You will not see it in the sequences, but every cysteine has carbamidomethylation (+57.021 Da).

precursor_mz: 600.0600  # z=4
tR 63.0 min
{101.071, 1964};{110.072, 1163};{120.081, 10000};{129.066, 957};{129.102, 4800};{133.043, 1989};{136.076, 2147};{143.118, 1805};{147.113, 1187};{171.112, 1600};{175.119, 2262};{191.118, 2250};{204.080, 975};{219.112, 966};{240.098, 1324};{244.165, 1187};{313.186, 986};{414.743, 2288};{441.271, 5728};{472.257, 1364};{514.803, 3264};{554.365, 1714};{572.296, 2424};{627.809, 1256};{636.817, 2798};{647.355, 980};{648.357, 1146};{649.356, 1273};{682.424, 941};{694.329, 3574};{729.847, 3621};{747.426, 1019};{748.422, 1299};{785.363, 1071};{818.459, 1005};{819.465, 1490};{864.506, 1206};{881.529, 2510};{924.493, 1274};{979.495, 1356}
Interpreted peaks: 729.847 [y13++], 694.329 [y12++], 636.817 [y11++], 572.296 [y10++], 414.743 [y7++], 175.119 [y1], 101.071 [Q immonium], 554.365 [b5], 472.257 [y8++], 785.363 [b14++], 313.186 [int(IQA)], 682.424 [b6]
Matches: {"KIQALQQ[+0.9840]QADEAEDRAQGLQR": "outside chance, 35%", "KIQALQQQ[+0.9840]ADEAEDRAQGLQR": "outside chance, 30%", "KIQALQQQADEAEDRAQGLQR selected as M+1": "outside chance, 25%"}
Species: Homo sapiens

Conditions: Source species: Homo sapiens. Sample conditions: material: fibroblast cells; treatment: interleukin 1-beta; extract: nuclear protein fraction; method: data-dependent LC-MS/MS, Q Exactive, label-free. Proteins were cut into peptides with trypsin. Precursors were fragmented using HCD.